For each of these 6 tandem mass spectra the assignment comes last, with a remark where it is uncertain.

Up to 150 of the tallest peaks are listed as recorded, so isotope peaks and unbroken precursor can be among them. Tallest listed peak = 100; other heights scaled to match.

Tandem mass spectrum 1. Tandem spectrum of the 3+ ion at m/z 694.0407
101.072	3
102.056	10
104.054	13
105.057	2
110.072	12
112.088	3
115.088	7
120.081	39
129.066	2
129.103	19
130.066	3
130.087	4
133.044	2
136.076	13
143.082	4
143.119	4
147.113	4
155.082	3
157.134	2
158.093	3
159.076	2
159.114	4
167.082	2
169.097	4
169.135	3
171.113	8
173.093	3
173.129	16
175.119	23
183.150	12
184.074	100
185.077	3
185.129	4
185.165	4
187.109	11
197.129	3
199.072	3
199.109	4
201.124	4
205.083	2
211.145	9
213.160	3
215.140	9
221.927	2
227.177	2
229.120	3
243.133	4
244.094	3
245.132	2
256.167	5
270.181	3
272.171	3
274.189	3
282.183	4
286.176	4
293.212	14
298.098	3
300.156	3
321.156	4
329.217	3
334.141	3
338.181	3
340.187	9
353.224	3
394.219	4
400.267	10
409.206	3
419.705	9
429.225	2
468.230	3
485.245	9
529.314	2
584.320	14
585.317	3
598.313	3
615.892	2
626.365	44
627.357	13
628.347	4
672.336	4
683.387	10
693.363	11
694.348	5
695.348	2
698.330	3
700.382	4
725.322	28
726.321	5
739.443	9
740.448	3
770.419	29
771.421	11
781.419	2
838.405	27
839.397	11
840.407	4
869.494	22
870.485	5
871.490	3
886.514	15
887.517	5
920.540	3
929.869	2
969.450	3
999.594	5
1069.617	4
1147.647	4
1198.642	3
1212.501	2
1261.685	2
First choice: AALADVMPIESLVSVVFYR (prob. 0.99)
Formula: C96H154N22O27S
Precursor mass error: -3.4 ppm
Intensity explained: 31%
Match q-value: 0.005
Protein: Fatty acid synthase subunit beta (cel-2, V5IMJ4)
Ion assignments: imm(E) = 102.056; imm(M) = 104.054; imm(M) M+1 = 105.057; imm(R-NH3) = 112.088; a2 = 115.088; imm(F) = 120.081; imm(Y) = 136.076; b2 = 143.082; y1-NH3 = 158.093; y1 = 175.119; y3(2+) = 243.133; b3 = 256.167; internal-VSV = 286.176; internal-LAD = 300.156; y2-NH3 = 321.156; y2 = 338.181; internal-PIE = 340.187; y3-NH3 = 468.230; y3 = 485.245; y4 = 584.320; b7 = 672.336; y5 = 683.387; y6 = 770.419; y6 M+1 = 771.421; y7 = 869.494; y9 = 1069.617; y10 = 1198.642

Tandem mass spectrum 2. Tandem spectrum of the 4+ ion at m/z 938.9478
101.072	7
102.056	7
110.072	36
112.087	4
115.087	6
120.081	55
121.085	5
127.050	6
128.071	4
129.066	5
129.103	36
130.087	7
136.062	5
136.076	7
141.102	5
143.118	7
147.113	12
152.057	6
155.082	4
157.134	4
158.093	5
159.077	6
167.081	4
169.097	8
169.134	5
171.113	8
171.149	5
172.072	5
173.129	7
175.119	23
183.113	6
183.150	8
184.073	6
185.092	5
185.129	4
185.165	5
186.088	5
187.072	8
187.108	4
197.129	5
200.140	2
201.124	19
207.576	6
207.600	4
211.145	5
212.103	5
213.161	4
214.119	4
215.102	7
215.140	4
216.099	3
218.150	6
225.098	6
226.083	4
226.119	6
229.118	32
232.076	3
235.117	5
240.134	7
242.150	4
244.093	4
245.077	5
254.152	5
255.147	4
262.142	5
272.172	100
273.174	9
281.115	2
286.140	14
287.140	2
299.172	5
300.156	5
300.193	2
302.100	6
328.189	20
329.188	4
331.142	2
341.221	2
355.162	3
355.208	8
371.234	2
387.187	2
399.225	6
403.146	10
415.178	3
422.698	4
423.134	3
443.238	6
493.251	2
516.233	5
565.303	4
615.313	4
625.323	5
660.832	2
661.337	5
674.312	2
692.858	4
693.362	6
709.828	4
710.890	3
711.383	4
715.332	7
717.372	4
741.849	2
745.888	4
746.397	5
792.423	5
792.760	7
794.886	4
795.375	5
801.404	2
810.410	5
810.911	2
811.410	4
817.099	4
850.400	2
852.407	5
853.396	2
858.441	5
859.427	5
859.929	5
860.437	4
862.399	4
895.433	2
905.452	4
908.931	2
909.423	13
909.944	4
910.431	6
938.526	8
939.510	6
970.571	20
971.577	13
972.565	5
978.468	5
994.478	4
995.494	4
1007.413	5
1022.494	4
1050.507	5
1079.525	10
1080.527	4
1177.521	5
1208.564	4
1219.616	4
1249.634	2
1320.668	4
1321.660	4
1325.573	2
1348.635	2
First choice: IDVAC[Carbamidomethyl]FDKTGTLTGEDLVVEGIAGLGLGHSGTDT[Phospho]PR with an M+1 precursor (prob. 0.90) / IDVAC[Carbamidomethyl]FDKTGTLTGEDLVVEGIAGLGLGHS[Phospho]GTDTPR with an M+1 precursor (prob. 0.05)
Same sequence; the site is what is uncertain.
Formula: C157H256N43O59PS
Intensity explained: 59%
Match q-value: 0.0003
Protein: Cation-transporting ATPase 4 (NCU04898, Q7S1D7)
Ion assignments (first sequence): internal-AG-CO = 101.072; imm(E) = 102.056; imm(H) = 110.072; imm(R-NH3) = 112.087; imm(F) = 120.081; imm(F) M+1 = 121.085; internal-AG = 129.066; internal-VA-CO = 143.118; internal-IA-CO = 157.134; y1-NH3 = 158.093; internal-TG = 159.077; internal-VA = 171.113; y1 = 175.119; internal-IA = 185.129; internal-LV-CO = 185.165; internal-GE = 187.072; internal-DV-CO = 187.108; internal-TL-H2O = 197.129; a2 = 201.124; internal-LV = 213.161; internal-DV = 215.102; internal-TL = 215.140; internal-HS = 225.098; b2 = 229.118; internal-AC[Carbamidomethyl] = 232.076; internal-GIA = 242.150; internal-ED = 245.077; y2-NH3 = 255.147; y2 = 272.172; y2 M+1 = 273.174; y5-H3PO4(2+) = 286.140; internal-GIAG = 299.172; internal-EGI = 300.156; a3 = 300.193; internal-GED = 302.100; b3 = 328.189; internal-VAC[Carbamidomethyl] = 331.142; internal-GLGL = 341.221; y3-H3PO4 = 355.208; b4 = 399.225; internal-TGED = 403.146; internal-C[Carbamidomethyl]FD = 423.134; y13-H3PO4(2+) = 625.323; y14-H3PO4(2+) = 660.832; b12(2+) = 661.337; y13(2+) = 674.312; y14(2+) = 709.828; y7-H3PO4 = 715.332; y15-H3PO4(2+) = 717.372; y16-H3PO4(2+) = 745.888; y16(2+) = 794.886; y17-H3PO4(2+) = 810.410; y17-H3PO4(2+) M+1 = 810.911; y17-H2O(2+) = 850.400; y8-H3PO4 = 852.407; b16-H2O(2+) = 853.396; b16(2+) = 862.399; y18(2+) = 908.931; y9-H3PO4 = 909.423; b17-H2O(2+) = 909.944; y35(4+) = 910.431; y9 = 1007.413; y10-H3PO4 = 1022.494; b9 = 1050.507; y11-H3PO4 = 1079.525; y11-H3PO4 M+1 = 1080.527; y11 = 1177.521; b11 = 1208.564; y13-H3PO4 = 1249.634; y14-H3PO4 = 1320.668; y14-H3PO4 M+1 = 1321.660

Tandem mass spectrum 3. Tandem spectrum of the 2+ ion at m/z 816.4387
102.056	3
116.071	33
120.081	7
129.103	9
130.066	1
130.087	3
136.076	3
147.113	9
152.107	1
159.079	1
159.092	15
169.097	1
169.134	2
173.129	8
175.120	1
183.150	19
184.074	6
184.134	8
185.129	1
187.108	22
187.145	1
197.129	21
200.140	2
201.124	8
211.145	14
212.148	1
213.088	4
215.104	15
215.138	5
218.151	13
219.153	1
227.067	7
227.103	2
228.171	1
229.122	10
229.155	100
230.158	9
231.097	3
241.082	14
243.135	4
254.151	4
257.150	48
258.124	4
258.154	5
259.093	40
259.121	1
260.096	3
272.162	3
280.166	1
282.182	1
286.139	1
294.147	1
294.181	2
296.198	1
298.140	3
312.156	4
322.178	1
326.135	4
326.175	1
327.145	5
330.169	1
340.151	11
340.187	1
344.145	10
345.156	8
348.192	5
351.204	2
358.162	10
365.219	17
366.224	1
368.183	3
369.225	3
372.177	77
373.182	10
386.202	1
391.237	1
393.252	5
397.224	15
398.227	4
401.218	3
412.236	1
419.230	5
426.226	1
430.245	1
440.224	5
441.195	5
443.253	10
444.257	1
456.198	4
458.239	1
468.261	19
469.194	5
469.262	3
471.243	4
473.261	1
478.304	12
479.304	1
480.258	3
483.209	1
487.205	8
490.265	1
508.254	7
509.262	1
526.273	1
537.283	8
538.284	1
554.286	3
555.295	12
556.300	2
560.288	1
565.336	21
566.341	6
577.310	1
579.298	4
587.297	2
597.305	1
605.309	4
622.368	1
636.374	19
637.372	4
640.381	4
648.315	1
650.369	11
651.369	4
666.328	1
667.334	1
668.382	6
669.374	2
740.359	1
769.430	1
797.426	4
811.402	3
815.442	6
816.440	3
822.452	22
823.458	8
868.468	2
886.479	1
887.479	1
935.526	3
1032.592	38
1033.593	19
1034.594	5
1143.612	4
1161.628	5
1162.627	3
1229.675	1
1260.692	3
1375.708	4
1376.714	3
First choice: IE[Methyl]DVEPIWASLFAK (prob. 0.90)
Formula: C78H118N16O22
Precursor mass error: +1.3 ppm
Intensity explained: 76%
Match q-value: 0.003
Protein: Large ribosomal subunit protein P1 (NCU08960, Q7S796)
Ion assignments: imm(E) = 102.056; imm(F) = 120.081; y1-H2O = 129.103; y1-NH3 = 130.087; y1 = 147.113; imm(W) = 159.092; internal-PI-CO = 183.150; internal-DV-CO = 187.108; y2-H2O = 200.140; y2-NH3 = 201.124; internal-PI = 211.145; internal-PI M+1 = 212.148; internal-DV = 215.104; y2 = 218.151; y2 M+1 = 219.153; internal-EP = 227.103; a2 = 229.155; a2 M+1 = 230.158; internal-E[Methyl]D-CO = 231.097; internal-E[Methyl]D-H2O = 241.082; internal-ASL-H2O = 254.151; b2 = 257.150; internal-WA = 258.124; b2 M+1 = 258.154; internal-E[Methyl]D = 259.093; internal-E[Methyl]D M+1 = 260.096; internal-ASL = 272.162; internal-EPI-H2O = 322.178; internal-DVE-H2O = 326.135; internal-WAS-H2O = 327.145; internal-E[Methyl]DV-H2O = 340.151; internal-EPI = 340.187; internal-DVE = 344.145; internal-WAS = 345.156; y3-NH3 = 348.192; internal-E[Methyl]DV = 358.162; y3 = 365.219; y3 M+1 = 366.224; b3 = 372.177; b3 M+1 = 373.182; internal-PIW = 397.224; internal-PIW M+1 = 398.227; internal-ASLF = 419.230; internal-DVEP = 441.195; a4 = 443.253; a4 M+1 = 444.257; internal-IWAS = 458.239; internal-PIWA = 468.261; internal-PIWA M+1 = 469.262; b4 = 471.243; y4 = 478.304; y4 M+1 = 479.304; internal-E[Methyl]DVE = 487.205; internal-PIWAS = 555.295; internal-PIWAS M+1 = 556.300; y5 = 565.336; y5 M+1 = 566.341; y6 = 636.374; y6 M+1 = 637.372; internal-PIWASL = 668.382; p(2+) = 816.440; y7 = 822.452; y7 M+1 = 823.458; y8 = 935.526; y9 = 1032.592; y9 M+1 = 1033.593; y9 M+2 = 1034.594; y10-H2O = 1143.612; y10 = 1161.628; y10 M+1 = 1162.627; y11 = 1260.692; y12 = 1375.708; y12 M+1 = 1376.714

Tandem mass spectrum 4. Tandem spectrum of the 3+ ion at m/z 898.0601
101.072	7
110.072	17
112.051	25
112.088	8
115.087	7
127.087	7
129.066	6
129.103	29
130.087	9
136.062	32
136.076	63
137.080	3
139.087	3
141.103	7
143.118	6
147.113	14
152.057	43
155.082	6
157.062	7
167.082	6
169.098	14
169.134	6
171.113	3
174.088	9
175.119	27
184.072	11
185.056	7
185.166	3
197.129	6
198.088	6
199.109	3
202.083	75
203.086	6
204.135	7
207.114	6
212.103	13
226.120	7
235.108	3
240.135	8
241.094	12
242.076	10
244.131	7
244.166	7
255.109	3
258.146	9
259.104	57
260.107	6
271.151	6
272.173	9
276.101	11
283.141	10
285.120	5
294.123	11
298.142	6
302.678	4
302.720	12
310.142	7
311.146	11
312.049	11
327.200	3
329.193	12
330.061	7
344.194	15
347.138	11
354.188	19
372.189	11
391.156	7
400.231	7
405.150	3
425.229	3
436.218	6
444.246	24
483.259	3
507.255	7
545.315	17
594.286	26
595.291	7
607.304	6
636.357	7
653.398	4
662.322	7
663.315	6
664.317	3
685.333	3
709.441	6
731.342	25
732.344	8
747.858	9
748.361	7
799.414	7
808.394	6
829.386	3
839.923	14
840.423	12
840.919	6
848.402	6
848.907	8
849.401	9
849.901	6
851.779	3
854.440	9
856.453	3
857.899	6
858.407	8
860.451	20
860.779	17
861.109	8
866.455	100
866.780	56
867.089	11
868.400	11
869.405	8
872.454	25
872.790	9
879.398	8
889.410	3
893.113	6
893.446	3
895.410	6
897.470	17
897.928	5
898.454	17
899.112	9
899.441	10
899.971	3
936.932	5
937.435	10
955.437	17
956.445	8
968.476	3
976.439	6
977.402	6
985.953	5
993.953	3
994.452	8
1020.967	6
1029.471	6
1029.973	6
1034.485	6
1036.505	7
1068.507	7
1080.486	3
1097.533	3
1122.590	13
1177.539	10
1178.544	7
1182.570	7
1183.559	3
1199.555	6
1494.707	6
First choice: NSGIYANGTGYGSS[Phospho]VNLSHHSASSSR with an M+2 precursor (prob. 0.55) / NSGIYANGTGYGS[Phospho]SVNLSHHSASSSR with an M+2 precursor (prob. 0.40)
Same sequence; the site is what is uncertain.
Protein: LRR-containing protein second PH domain-containing protein (NCU06181, Q7SBI9)
Ion assignments (first sequence): imm(H) = 110.072; imm(R-NH3) = 112.088; imm(Y) = 136.076; imm(Y) M+1 = 137.080; a2 = 174.088; y1 = 175.119; b2-H2O = 184.072; b2-NH3 = 185.056; b2 = 202.083; b2 M+1 = 203.086; internal-SGI-H2O = 240.135; b3-H2O = 241.094; b3-NH3 = 242.076; internal-SGI = 258.146; b3 = 259.104; b3 M+1 = 260.107; a4 = 344.194; b4 = 372.189; y4 = 436.218; y5 = 507.255; y6 = 594.286; y6 M+1 = 595.291; y7 = 731.342; y7 M+1 = 732.344; y15-H3PO4(2+) = 747.858; y15-H3PO4(2+) M+1 = 748.361; y16-H3PO4(2+) = 829.386; y17-H3PO4(2+) = 857.899; y17-H3PO4(2+) M+1 = 858.407; y8 = 868.400; y8 M+1 = 869.405; y19-H3PO4(2+) = 936.932; y9-H2O = 937.435; y9 = 955.437; y9 M+1 = 956.445; y19-NH3(2+) = 977.402; y20-H3PO4(2+) = 993.953; y20-H3PO4(2+) M+1 = 994.452; y21-H3PO4(2+) = 1029.471; y21-H3PO4(2+) M+1 = 1029.973; y10 = 1068.507; b11-H2O = 1080.486; y11 = 1182.570; y15-H3PO4 = 1494.707

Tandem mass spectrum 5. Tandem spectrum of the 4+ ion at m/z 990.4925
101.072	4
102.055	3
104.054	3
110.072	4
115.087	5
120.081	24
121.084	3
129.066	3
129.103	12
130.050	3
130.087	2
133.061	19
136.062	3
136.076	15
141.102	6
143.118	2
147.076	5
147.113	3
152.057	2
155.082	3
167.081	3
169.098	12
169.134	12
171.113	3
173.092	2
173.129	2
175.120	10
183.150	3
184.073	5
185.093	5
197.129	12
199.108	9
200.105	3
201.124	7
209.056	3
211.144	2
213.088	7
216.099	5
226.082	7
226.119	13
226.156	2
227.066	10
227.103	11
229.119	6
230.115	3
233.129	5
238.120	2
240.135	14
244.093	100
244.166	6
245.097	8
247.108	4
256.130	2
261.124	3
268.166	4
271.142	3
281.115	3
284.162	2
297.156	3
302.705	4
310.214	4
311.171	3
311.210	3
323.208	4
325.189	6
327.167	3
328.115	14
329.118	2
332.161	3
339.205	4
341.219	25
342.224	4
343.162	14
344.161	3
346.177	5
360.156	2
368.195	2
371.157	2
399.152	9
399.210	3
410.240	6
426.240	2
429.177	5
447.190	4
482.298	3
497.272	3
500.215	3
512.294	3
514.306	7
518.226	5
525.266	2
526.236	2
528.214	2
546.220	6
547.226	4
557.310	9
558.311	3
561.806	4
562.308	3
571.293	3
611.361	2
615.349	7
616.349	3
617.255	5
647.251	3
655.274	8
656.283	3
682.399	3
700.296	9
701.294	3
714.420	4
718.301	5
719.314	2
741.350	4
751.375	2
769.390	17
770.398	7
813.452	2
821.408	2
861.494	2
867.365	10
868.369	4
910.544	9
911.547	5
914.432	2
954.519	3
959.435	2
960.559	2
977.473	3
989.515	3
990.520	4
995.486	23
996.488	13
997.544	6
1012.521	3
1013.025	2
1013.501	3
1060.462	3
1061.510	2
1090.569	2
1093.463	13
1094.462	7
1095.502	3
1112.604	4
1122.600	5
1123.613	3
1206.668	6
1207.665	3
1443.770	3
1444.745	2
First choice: DQVPDDAFATPVLATPARPLTPQVYTVPEPDFS[Phospho]PPK with an M+2 precursor (prob. 0.90)
Formula: C178H271N42O58P
Intensity explained: 60%
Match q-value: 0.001
Protein: Involucrin repeat protein (NCU02793, V5IQQ3)
Ion assignments: imm(Q) = 101.072; imm(E) = 102.055; imm(F) = 120.081; imm(F) M+1 = 121.084; y1-H2O = 129.103; y1-NH3 = 130.087; imm(Y) = 136.076; internal-PA-CO = 141.102; y1 = 147.113; internal-AT-H2O = 155.082; internal-PA = 169.098; internal-VP-CO = 169.134; y3(2+) = 171.113; internal-AT = 173.092; internal-TV-CO = 173.129; internal-PL-CO = 183.150; internal-PD-CO = 185.093; internal-VP = 197.129; internal-TP = 199.108; internal-TV = 201.124; internal-PL = 211.144; internal-PD = 213.088; a2 = 216.099; b2-H2O = 226.082; internal-PQ = 226.119; y2-H2O = 226.156; b2-NH3 = 227.066; internal-PE = 227.103; b2 = 244.093; y2 = 244.166; b2 M+1 = 245.097; internal-PVL = 310.214; y3-H2O = 323.208; internal-QVP = 325.189; internal-TPQ = 327.167; internal-PDD = 328.115; internal-PDD M+1 = 329.118; y3 = 341.219; y3 M+1 = 342.224; b3 = 343.162; internal-PDF = 360.156; internal-PDDA = 399.152; y4-H3PO4 = 410.240; internal-PVLAT = 482.298; internal-PDDAF = 546.220; internal-PDDAF M+1 = 547.226; y5-H3PO4 = 557.310; y5-H3PO4 M+1 = 558.311; internal-PDDAFA = 617.255; y7-H3PO4 = 769.390; y7-H3PO4 M+1 = 770.398; y7 = 867.365; y7 M+1 = 868.369; y9-H3PO4 = 995.486; y9-H3PO4 M+1 = 996.488; b10 = 1060.462; y9 = 1093.463; y9 M+1 = 1094.462

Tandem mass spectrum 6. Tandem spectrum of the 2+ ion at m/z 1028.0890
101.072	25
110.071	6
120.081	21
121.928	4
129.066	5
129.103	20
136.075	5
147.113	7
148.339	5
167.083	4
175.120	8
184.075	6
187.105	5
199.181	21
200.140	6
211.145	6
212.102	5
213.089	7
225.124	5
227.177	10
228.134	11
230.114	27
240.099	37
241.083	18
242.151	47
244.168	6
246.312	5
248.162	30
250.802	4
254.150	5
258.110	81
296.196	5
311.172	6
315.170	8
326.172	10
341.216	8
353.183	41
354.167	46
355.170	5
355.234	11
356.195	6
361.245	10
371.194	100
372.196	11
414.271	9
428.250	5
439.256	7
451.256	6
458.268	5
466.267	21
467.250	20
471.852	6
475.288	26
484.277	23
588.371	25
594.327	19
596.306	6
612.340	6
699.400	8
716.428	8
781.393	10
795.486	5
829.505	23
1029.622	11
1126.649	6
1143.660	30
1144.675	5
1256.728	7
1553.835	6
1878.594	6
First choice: QELLQWINSLLQLNLTK with an M+1 precursor (prob. 0.99)
Formula: C94H156N24O27
Intensity explained: 79%
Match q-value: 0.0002
Protein: Microtubule-associated protein RP/EB family member 1 (NCU00243, Q7RZW8)
Ion assignments: a1 = 101.072; y1-H2O = 129.103; y1 = 147.113; internal-LL-CO = 199.181; internal-IN-CO = 200.140; internal-LL = 227.177; internal-IN = 228.134; a2 = 230.114; b2-H2O = 240.099; b2-NH3 = 241.083; internal-LQ = 242.151; y2 = 248.162; b2 = 258.110; internal-LNL = 341.216; b3-H2O = 353.183; b3-NH3 = 354.167; b3-NH3 M+1 = 355.170; internal-LLQ = 355.234; internal-QLN = 356.195; y3 = 361.245; b3 = 371.194; b3 M+1 = 372.196; internal-INSL = 428.250; y4-NH3 = 458.268; b4-H2O = 466.267; b4-NH3 = 467.250; y4 = 475.288; b4 = 484.277; y5 = 588.371; b5-H2O = 594.327; b5 = 612.340; y6-NH3 = 699.400; y6 = 716.428; b6-NH3 = 781.393; y7 = 829.505; y10-NH3 = 1126.649; y10 = 1143.660

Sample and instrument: Species: Neurospora crassa. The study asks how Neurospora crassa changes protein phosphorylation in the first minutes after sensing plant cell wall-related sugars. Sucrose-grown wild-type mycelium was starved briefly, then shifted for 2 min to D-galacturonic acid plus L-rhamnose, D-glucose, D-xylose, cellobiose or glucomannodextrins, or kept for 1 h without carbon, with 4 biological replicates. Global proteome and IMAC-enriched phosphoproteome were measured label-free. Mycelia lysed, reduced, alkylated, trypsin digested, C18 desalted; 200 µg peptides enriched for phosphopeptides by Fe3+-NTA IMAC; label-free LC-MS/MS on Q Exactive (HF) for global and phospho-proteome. Cleavage enzyme: trypsin.